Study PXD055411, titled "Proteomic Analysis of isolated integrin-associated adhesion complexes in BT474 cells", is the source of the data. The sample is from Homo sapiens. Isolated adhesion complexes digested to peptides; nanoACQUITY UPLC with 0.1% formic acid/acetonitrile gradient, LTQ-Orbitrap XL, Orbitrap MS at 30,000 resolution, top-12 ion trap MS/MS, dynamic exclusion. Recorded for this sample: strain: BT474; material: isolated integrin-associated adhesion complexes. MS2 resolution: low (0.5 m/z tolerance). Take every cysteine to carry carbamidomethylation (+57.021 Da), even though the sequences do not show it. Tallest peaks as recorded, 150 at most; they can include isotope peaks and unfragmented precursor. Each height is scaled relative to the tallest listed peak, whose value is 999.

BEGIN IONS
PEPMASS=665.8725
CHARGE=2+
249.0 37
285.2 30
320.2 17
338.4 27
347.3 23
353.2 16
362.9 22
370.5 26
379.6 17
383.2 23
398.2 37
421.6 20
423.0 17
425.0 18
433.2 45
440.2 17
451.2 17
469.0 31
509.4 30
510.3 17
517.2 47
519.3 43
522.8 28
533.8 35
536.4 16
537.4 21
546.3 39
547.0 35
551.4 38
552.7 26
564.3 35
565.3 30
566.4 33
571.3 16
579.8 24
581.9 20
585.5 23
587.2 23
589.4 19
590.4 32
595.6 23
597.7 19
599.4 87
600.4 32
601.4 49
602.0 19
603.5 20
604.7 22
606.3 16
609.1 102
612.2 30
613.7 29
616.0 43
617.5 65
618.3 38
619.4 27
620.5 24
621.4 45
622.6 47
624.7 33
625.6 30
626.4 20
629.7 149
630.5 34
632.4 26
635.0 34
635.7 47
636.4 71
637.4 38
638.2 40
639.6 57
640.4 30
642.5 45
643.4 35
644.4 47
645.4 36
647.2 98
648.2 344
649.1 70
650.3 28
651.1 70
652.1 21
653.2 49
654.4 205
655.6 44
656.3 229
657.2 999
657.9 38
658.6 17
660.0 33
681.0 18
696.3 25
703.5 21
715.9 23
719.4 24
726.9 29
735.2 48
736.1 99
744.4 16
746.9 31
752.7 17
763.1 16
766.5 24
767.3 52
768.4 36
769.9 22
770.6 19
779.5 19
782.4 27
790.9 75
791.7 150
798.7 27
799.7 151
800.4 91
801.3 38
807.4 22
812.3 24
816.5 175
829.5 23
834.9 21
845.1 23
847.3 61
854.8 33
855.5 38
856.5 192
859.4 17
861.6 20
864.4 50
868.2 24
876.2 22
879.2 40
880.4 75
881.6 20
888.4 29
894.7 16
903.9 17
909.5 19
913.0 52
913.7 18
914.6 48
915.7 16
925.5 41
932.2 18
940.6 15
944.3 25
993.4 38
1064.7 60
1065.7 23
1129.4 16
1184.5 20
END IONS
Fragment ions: 696.3: y6, 767.3: y7, 880.4: y8, 564.3: b5, 249.0: b2-18, 433.2: b4-18, 546.3: b5-18, 657.2: precursor-18^2+, 881.6: y8 isotope
Ranking:
1. EHALLAYTLGVK[Oxidation] [99%]
Explained intensity: 18% | Bond coverage: 3 of 11